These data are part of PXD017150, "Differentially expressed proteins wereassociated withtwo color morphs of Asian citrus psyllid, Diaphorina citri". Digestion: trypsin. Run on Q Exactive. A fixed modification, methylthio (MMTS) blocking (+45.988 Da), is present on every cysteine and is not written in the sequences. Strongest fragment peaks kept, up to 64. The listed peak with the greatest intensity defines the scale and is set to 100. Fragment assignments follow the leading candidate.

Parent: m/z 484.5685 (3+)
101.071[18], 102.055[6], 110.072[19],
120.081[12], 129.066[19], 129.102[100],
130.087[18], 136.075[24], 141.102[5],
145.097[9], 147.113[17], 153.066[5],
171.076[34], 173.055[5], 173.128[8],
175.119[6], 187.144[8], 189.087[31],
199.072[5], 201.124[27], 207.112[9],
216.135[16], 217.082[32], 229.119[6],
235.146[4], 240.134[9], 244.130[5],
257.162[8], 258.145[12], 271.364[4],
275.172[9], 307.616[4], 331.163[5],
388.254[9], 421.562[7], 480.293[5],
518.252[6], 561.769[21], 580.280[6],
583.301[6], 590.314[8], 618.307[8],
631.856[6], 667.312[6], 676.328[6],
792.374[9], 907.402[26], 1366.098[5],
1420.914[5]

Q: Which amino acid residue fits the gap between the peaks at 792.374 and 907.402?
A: The spacing of 115.028 matches aspartate (D), whose residue mass is 115.027.

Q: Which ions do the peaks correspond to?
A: Q immonium (101.071) | y(1)-H2O (129.102) | y(1)-NH3 (130.087) | y(1) (147.113) | a(2) (189.087) | b(2)-H2O (199.072) | b(2) (217.082) | y(2)-H2O (257.162) | y(2)-NH3 (258.145) | y(2) (275.172) | internal-SKD (331.163) | y(3) (388.254) | y(9)^2+ (518.252) | y(10)^2+ (561.769) | y(5) (590.314) | y(11)^2+ (618.307) | y(12)-NH3^2+ (667.312) | y(7) (792.374) | y(8) (907.402)

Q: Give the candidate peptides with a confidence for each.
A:
1. TDISKDSDSDLQK: 0.99

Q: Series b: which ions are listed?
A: b2.